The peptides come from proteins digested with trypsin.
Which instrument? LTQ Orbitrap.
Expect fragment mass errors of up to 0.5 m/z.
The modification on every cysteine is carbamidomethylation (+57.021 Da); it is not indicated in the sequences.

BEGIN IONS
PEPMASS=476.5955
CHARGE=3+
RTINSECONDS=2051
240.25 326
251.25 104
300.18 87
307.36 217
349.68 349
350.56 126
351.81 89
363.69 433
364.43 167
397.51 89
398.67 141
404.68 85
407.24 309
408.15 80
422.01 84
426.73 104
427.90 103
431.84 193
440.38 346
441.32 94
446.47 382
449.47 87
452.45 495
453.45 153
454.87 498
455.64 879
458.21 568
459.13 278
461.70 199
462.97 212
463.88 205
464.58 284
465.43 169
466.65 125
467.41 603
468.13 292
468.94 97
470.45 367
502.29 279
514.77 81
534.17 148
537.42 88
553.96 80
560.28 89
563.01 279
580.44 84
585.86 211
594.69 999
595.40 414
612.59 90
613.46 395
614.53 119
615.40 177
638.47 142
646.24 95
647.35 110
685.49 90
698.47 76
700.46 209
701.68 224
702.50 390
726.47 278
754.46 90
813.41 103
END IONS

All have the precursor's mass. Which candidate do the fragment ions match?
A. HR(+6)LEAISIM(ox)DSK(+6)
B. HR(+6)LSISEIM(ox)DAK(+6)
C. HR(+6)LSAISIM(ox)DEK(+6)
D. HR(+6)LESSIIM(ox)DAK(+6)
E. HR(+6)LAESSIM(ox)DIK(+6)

It's A: HR(+6)LEAISIM(ox)DSK(+6).

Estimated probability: 99%
Annotation: 240.25: y2, 502.29: y4, 615.40: y5, 702.50: y6, 300.18: b2, 613.46: b5, 307.36: b5^2+, 726.47: b6, 363.69: b6^2+, 407.24: b7^2+, 537.42: b9^2+, 594.69: b10^2+, 638.47: b11^2+, 698.47: a6, 614.53: b5 isotope